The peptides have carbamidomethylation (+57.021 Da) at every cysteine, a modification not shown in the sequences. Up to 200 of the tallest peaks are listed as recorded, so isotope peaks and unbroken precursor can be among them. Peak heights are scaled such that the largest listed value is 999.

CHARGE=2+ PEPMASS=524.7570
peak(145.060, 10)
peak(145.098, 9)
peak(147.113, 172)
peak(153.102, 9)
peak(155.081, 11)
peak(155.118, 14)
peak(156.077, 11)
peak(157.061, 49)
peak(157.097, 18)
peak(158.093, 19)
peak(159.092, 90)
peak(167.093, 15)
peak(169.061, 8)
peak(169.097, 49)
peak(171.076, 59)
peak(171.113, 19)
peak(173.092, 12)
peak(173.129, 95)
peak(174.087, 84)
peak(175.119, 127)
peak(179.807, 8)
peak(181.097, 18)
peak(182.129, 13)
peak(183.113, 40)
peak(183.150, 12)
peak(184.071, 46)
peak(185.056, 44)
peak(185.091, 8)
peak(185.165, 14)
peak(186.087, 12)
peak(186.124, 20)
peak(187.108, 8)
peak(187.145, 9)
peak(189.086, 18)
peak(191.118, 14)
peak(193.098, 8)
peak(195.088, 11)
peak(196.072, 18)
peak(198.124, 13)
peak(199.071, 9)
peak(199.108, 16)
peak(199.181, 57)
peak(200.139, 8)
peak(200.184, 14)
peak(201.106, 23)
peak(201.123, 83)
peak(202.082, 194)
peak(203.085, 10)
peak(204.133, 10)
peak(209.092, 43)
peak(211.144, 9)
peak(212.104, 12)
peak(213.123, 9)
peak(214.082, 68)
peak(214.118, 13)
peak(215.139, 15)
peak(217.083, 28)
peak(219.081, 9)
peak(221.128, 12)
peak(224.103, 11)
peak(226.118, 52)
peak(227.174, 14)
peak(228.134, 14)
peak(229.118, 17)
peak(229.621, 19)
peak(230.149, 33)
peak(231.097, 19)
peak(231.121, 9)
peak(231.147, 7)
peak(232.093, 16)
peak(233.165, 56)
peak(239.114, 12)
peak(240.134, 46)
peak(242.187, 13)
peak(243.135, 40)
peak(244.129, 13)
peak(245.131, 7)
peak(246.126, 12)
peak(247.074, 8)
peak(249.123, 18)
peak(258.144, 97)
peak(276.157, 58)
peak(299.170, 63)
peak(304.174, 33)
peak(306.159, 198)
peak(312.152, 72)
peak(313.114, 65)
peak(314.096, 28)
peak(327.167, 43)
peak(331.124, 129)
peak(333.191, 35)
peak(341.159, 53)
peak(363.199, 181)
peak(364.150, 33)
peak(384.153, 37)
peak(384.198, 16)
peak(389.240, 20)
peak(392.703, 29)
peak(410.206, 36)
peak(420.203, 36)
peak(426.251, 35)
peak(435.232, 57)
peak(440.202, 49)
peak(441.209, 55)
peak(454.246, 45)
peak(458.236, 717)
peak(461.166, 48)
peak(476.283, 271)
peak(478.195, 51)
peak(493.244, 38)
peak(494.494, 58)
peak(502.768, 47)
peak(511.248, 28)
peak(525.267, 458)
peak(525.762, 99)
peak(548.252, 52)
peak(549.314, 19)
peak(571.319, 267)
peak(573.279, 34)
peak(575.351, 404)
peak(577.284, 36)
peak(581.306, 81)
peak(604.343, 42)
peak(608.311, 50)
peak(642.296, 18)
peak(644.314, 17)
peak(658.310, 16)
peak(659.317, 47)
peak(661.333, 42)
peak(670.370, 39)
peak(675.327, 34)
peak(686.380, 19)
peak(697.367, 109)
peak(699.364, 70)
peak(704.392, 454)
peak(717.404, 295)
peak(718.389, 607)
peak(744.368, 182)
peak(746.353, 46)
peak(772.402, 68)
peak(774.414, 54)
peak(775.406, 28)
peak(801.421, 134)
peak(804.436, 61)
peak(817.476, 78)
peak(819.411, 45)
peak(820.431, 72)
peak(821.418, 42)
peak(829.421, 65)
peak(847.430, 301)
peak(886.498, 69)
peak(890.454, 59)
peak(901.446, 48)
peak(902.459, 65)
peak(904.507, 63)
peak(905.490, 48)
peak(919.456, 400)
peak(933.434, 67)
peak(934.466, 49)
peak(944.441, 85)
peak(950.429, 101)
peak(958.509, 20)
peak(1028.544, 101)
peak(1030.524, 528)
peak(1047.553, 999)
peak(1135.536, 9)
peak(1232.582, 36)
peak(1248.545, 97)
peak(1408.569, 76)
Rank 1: NSEFLPGER
Estimated probability: 99%
Competing matches: none close
Modifications: none
Formula: C45H69N13O16
Calculated monoisotopic mass: 1047.4985 Da
Mass error: +0.9 ppm
Share of listed intensity explained: 24%
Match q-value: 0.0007
Protein: phytanoyl-CoA dioxygenase (NEMVEDRAFT_v1g236889, A7S3H7)
Protein positions: 106-114
Species: Nematostella vectensis
Order not fixed by the main ion series: P6-E8
Annotated peaks: y(1)-NH3 158.093; a(2) 174.087; y(1) 175.119; b(2)-H2O 184.071; b(2)-NH3 185.056; b(2) 202.082; b(2) 13C 203.085; y(4)++ 229.621; b(3)-H2O 313.114; b(3)-NH3 314.096; b(3) 331.124; int(SEF) 364.150; y(4)-NH3 441.209; y(4) 458.236; b(4)-NH3 461.166; b(4) 478.195; y(5) 571.319; y(6) 718.389; y(7)-H2O 829.421; y(7) 847.430; y(8) 934.466

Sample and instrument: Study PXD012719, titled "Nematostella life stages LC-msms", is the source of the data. Organism(s): Nematostella vectensis. Protease: trypsin. The mass spectrometer was Q Exactive. The software merged each recognised isotope cluster into one peak at charge 1.